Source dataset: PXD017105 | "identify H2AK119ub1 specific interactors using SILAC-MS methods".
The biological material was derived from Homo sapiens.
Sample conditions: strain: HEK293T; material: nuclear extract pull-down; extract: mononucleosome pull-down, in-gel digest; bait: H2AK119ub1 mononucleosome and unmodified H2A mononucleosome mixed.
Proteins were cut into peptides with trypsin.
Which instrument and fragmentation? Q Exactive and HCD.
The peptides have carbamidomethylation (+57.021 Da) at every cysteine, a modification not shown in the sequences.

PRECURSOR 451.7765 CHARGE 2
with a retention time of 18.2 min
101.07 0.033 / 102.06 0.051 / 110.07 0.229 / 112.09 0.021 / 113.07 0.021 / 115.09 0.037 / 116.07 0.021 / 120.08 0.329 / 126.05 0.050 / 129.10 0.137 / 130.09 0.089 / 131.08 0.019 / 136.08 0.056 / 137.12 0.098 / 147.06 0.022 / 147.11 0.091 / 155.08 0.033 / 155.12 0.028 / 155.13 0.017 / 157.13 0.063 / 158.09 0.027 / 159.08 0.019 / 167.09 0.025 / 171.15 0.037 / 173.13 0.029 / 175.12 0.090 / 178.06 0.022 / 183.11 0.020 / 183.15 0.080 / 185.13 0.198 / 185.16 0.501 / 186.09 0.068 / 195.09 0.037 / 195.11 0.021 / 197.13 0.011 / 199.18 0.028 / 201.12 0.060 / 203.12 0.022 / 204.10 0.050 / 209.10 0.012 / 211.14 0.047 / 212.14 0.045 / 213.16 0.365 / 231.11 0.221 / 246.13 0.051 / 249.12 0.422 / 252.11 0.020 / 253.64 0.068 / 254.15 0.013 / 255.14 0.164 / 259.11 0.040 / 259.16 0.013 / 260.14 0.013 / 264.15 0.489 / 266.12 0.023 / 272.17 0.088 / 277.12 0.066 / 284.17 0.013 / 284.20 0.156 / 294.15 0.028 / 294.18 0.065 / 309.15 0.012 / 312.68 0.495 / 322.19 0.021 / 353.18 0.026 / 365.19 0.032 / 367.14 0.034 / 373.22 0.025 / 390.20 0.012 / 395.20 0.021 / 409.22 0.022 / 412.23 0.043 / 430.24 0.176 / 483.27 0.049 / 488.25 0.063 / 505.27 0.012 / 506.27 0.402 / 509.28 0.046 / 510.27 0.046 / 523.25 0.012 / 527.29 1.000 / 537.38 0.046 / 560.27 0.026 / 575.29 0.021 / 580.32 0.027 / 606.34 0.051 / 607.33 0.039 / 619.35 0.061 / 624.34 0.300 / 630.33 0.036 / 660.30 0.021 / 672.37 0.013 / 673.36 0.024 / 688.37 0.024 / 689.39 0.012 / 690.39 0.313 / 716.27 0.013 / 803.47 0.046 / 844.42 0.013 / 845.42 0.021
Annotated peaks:
| m/z | ion |
|---|---|
| 185.13 | y1 |
| 322.19 | y2 |
| 409.22 | y3 |
| 506.27 | y4 |
| 253.64 | y4(2+) |
| 619.35 | y5 |
| 690.39 | y6 |
| 803.47 | y7 |
| 213.16 | b2 |
| 284.20 | b3 |
| 673.36 | y6-NH3 |
| 185.16 | a2 |
| 110.07 | immonium H |
Best candidate: VLALPSHR(+10.01)
Assignment confidence: confident, 99%
Formula: C34[13C]6H69N9[15N]4O10
Precursor error: +1.3 ppm
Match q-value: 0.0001
From protein: RNA-binding protein 28 (RBM28, Q9NW13)
Protein's organism: Homo sapiens
Precursor neutral mass: 901.538 Da
Stretches of unproven order: none